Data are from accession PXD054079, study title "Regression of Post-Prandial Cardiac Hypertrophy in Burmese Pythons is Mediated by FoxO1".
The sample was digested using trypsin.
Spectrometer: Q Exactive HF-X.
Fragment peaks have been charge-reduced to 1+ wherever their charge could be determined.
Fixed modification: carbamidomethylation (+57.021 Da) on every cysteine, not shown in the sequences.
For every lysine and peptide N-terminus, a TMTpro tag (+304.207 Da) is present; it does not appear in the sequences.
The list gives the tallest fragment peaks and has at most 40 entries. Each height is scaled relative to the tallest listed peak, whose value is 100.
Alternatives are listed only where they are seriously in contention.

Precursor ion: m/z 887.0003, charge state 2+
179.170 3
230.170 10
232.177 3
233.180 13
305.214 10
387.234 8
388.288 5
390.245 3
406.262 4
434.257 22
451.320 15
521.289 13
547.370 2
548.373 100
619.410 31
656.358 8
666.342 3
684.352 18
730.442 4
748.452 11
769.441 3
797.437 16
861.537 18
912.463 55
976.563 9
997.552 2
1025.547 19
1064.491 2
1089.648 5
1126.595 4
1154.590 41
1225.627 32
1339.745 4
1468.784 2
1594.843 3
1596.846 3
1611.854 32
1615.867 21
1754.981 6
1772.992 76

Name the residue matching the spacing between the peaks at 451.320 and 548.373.
It works out to 97.053, which fits proline (P) (residue mass 97.053).

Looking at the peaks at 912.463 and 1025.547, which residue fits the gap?
Taking the difference yields 113.084, in agreement with leucine or isoleucine (L/I), residue mass 113.084.

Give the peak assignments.
305.214: cleaved tag, 406.262: a1+, 434.257: b1+, 451.320: y1+, 521.289: b2+, 548.373: y2+, 619.410: y3+, 656.358: a3+, 666.342: b3-H2O+, 684.352: b3+, 730.442: y4-H2O+, 748.452: y4+, 769.441: a4+, 797.437: b4+, 861.537: y5+, 912.463: b5+, 976.563: y6+, 997.552: a6+, 1025.547: b6+, 1089.648: y7+, 1126.595: a7+, 1154.590: b7+, 1225.627: b8+, 1339.745: y9+, 1772.992: p+

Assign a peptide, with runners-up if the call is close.
ESYLDLEAPK
Match confidence: 0.99